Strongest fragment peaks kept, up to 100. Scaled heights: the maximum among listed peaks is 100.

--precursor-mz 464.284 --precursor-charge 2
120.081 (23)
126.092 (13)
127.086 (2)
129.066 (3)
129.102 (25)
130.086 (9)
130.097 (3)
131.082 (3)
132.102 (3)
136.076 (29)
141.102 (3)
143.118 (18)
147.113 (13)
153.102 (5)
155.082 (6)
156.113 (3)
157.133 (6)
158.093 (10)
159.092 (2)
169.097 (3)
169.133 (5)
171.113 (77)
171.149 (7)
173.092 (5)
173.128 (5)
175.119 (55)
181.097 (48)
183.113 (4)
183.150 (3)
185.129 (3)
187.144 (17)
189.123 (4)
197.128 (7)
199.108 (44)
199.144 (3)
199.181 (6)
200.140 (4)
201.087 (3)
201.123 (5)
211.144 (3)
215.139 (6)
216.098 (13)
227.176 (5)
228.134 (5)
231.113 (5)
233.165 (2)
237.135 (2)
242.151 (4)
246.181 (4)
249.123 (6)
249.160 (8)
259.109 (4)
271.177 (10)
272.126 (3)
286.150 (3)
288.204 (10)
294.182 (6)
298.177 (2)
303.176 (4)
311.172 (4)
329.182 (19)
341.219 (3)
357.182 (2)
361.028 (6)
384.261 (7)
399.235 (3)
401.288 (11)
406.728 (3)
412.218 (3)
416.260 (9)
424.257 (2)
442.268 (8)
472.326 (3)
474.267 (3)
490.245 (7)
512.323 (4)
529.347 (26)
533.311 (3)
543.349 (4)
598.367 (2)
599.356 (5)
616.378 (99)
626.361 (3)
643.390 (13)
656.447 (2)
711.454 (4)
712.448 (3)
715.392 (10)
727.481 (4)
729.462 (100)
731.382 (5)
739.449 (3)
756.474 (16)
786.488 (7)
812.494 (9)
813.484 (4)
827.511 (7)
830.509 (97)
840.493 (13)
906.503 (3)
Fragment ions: 175.119 y1 +R | 288.204 y2 +I | 401.288 y3 +L | 529.347 y4 +Q | 616.378 y5 +S | 729.462 y6 +I | 830.509 y7 +T | 199.108 b2 +PT | 158.093 y1-NH3 | 271.177 y2-NH3 | 384.261 y3-NH3 | 512.323 y4-NH3 | 598.367 y5-H2O | 599.356 y5-NH3 | 711.454 y6-H2O | 812.494 y7-H2O | 813.484 y7-NH3 | 181.097 b2-H2O | 294.182 b3-H2O | 171.113 a2 | 173.128 int IS-CO | 183.113 int IS-H2O | 187.144 int TI-CO | 197.128 int TI-H2O | 199.181 int LI-CO | 201.123 int IS | 215.139 int TI | 216.098 int SQ | 227.176 int LI | 242.151 int QL | 311.172 int ISQ-H2O | 329.182 int ISQ | 442.268 int ISQL
Proposed sequence: PTISQLIR
Confidence in the match: very strong, 99%
Mods: none
Elemental formula: C41H74N12O12
Theoretical neutral mass: 926.5549 Da
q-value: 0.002
Order not shown by the fragments: none
Apparently also in the isolation window: VALNILQR (2+), giving 303.176 y2 | 416.260 y3 | 643.390 y5 | 756.474 y6 | 827.511 y7

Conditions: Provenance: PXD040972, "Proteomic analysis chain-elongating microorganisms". The sample: organism: Clostridium kluyveri-dominated enrichment culture; material: cell pellet; medium: mineral medium. Proteins were subjected to digestion with trypsin. The measurements used Q Exactive as the mass spectrometer and HCD for fragmentation.